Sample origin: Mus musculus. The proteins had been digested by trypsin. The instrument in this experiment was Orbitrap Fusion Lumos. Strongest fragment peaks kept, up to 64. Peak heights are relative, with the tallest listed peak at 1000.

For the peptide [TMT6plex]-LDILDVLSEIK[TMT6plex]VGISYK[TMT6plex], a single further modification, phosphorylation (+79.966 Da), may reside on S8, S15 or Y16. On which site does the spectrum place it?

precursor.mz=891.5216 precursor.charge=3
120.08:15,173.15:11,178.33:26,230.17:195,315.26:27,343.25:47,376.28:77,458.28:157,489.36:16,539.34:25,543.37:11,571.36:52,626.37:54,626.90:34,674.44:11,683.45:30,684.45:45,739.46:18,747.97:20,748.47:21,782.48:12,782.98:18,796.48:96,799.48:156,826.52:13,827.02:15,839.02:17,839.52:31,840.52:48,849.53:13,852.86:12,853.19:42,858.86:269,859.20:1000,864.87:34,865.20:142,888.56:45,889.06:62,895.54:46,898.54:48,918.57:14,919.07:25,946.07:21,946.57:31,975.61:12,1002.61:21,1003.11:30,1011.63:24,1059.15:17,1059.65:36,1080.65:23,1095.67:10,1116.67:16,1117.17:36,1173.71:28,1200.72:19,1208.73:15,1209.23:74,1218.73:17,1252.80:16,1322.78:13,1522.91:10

[TMT6plex]-LDILDVLS[Phospho]EIK[TMT6plex]VGISYK[TMT6plex], with S8 as the site. Looking at y3 at 626.37, y5 at 796.48 and y6 at 895.54, the match is with S8, not with S15. Ion evidence (y3 at 626.37, y5 at 796.48 and y6 at 895.54) fits S8, not Y16.

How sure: secure, 99%
Assignments: 230.17 = cleaved tag; 315.26 = a1; 343.25 = b1; 376.28 = y1; 458.28 = b2; 539.34 = y2; 543.37 = a3; 571.36 = b3; 626.37 = y3; 626.90 = y7²⁺; 674.44 = y8-H2O²⁺; 683.45 = y8²⁺; 684.45 = b4; 739.46 = y4; 747.97 = y9²⁺; 748.47 = y9²⁺ M+1; 782.48 = y10-H3PO4²⁺; 782.98 = y10-H3PO4²⁺ M+1; 796.48 = y5; 799.48 = b5; 839.02 = y11-H3PO4²⁺; 839.52 = y11-H3PO4²⁺ M+1; 840.52 = b11-H3PO4²⁺; 858.86 = precursor-H3PO4³⁺; 888.56 = y12-H3PO4²⁺; 889.06 = y12-H3PO4²⁺ M+1; 895.54 = y6; 898.54 = b6; 918.57 = b13-H3PO4²⁺; 919.07 = b13-H3PO4²⁺ M+1; 946.07 = y13-H3PO4²⁺; 946.57 = y13-H3PO4²⁺ M+1; 1002.61 = y14-H3PO4²⁺; 1003.11 = y14-H3PO4²⁺ M+1; 1011.63 = b7; 1059.15 = y15-H3PO4²⁺; 1059.65 = y15-H3PO4²⁺ M+1; 1080.65 = b8-H3PO4; 1116.67 = y16-H3PO4²⁺; 1117.17 = y16-H3PO4²⁺ M+1; 1252.80 = y7; 1322.78 = b10-H3PO4